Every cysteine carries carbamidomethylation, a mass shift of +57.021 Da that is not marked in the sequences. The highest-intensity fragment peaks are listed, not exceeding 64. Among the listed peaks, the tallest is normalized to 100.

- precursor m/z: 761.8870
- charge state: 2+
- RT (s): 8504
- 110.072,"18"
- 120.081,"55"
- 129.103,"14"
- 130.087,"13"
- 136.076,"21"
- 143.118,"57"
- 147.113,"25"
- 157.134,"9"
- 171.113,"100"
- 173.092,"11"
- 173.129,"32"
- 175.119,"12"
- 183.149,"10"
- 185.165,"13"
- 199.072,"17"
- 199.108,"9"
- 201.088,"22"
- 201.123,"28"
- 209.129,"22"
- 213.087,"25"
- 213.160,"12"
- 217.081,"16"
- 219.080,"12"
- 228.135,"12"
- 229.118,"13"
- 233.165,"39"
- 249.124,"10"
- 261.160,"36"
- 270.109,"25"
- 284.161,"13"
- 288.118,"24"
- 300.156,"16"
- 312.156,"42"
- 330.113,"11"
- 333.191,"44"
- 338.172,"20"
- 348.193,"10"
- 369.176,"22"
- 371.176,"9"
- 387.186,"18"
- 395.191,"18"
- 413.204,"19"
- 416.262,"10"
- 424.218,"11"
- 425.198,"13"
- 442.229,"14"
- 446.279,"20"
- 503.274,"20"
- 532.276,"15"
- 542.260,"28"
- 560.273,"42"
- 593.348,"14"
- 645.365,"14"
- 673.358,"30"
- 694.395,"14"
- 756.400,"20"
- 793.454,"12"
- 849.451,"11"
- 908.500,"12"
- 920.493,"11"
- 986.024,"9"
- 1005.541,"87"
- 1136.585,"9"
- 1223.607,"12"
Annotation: 120.081 (immonium F), 129.103 (y1-H2O), 130.087 (y1-NH3), 143.118 (a2), 147.113 (y1), 171.113 (b2), 173.092 (AE-CO internal), 173.129 (VT-CO internal), 199.072 (ES-H2O internal), 201.088 (AE internal), 201.123 (VT internal), 213.087 (PD internal), 217.081 (ES internal), 219.080 (SM internal), 233.165 (FI-CO internal), 249.124 (TF internal), 261.160 (FI internal), 270.109 (AES-H2O internal), 288.118 (AES internal), 300.156 (b3), 312.156 (PDV internal), 333.191 (y2), 348.193 (VTF internal), 369.176 (b4-H2O), 387.186 (b4), 413.204 (PDVT internal), 446.279 (y3), 503.274 (y8++), 560.273 (y9-NH3++), 593.348 (y4), 673.358 (PDVTFI internal), 694.395 (y5), 793.454 (y6), 908.500 (y7), 1005.541 (y8), 1136.585 (y9), 1223.607 (y10)
What it could be:
1. VAESMPDVTFIWK [very strong, 99%]
Modifications: none | Monoisotopic mass: 1521.7538 Da | Share of listed intensity explained: 73% | Cleavages seen: 11 of 12 | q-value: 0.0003 | Protein match: UDP-glucuronosyltransferase (ugt-22, Q9U3Q6) | Residues: 329-341 | Protein's organism: Caenorhabditis elegans | Precursor neutral mass: 1521.759 Da

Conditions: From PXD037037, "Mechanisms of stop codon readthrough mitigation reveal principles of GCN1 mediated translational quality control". Species listed for the study: Caenorhabditis elegans and Homo sapiens. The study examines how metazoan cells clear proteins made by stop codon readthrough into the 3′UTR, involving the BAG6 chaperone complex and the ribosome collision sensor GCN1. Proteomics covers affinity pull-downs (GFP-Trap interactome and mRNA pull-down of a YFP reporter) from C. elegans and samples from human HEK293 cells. enzyme=trypsin. The peptide ions were fragmented by HCD; the mass spectrometer was Q Exactive HF.